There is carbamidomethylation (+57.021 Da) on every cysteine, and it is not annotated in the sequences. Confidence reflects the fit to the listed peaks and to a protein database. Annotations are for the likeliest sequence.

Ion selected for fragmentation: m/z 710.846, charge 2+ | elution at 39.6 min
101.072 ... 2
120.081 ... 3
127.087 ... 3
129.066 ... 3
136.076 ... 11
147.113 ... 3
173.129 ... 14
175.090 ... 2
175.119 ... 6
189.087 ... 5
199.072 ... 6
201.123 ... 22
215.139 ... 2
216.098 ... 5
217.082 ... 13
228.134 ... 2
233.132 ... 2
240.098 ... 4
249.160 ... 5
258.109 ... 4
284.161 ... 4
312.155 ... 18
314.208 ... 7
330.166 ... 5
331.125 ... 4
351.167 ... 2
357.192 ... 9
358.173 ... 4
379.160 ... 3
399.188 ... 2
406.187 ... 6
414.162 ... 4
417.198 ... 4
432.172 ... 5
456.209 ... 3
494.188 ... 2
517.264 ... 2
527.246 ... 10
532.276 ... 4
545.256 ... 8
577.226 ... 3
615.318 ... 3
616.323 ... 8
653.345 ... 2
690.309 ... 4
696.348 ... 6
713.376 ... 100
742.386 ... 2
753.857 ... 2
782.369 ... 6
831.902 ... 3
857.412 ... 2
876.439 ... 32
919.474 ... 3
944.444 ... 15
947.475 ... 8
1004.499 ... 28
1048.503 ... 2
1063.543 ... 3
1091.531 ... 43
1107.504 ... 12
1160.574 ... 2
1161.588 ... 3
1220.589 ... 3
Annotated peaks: 175.119 -> y1 +R, 406.187 -> y3 +AC, 616.323 -> y5 +PI, 713.376 -> y6 +P, 357.192 -> y6^2+, 876.439 -> y7 +Y, 947.475 -> y8 +A, 1004.499 -> y9 +G, 1091.531 -> y10 +S, 217.082 -> b2 +DT, 330.166 -> b3 +I, 417.198 -> b4 +S, 545.256 -> b6 +GA, 696.348 -> y6-NH3, 199.072 -> b2-H2O, 312.155 -> b3-H2O, 399.188 -> b4-H2O, 456.209 -> b5-H2O, 527.246 -> b6-H2O, 690.309 -> b7-H2O, 189.087 -> a2, 517.264 -> a6, 101.072 -> int GA-CO, 129.066 -> int GA, 173.129 -> int IS-CO, 201.123 -> int IS, 215.139 -> int TI, 216.098 -> int SGA, 379.160 -> int SGAY, 136.076 -> imm Y
Peptide matches:
1) DTISGAYPPIACR [99%]
Mods: only the fixed ones | Calculated monoisotopic mass: 1419.6816 Da | Residues the ladder does not order: D1-T2, P9-I10, A11-C12

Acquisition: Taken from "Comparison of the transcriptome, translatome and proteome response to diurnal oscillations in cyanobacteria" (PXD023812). Sample species: Synechocystis sp. PCC 6803 substr. GT-I. Experimental condition: strain: PCC 6803 substrain GT-I; material: cells; medium: BG-11; setting: turbidostat photobioreactor, artificial day-night light regime, 7% CO2. Enzyme: trypsin. Tandem mass spectra were obtained on Q Exactive HF by means of HCD fragmentation.